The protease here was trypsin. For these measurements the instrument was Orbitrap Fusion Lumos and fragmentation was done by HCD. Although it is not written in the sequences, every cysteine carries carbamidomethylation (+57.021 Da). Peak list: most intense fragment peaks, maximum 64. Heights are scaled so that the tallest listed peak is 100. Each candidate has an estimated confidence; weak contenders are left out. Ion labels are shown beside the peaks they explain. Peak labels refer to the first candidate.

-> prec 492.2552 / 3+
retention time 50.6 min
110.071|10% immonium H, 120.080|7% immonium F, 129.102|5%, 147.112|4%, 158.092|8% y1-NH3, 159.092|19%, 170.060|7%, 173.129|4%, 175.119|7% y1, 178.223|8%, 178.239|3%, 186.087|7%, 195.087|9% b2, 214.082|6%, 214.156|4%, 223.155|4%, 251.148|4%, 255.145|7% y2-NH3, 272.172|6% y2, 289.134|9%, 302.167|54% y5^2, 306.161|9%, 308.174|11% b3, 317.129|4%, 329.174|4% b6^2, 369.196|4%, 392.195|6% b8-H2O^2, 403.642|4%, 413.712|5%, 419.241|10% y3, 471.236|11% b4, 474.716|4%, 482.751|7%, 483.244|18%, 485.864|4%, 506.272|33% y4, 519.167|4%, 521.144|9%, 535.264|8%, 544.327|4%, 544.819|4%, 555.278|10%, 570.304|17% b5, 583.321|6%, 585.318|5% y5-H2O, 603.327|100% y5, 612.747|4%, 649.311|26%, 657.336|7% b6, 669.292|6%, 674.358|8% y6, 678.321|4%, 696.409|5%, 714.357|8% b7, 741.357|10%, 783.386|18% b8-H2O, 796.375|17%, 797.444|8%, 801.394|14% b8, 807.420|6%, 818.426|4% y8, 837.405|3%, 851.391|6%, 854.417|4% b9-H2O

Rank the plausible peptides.
1. GHIYVSGSAPSFPR (99%)

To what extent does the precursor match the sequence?
Using the theoretical m/z of 492.2528, one obtains an error of +4.9 ppm.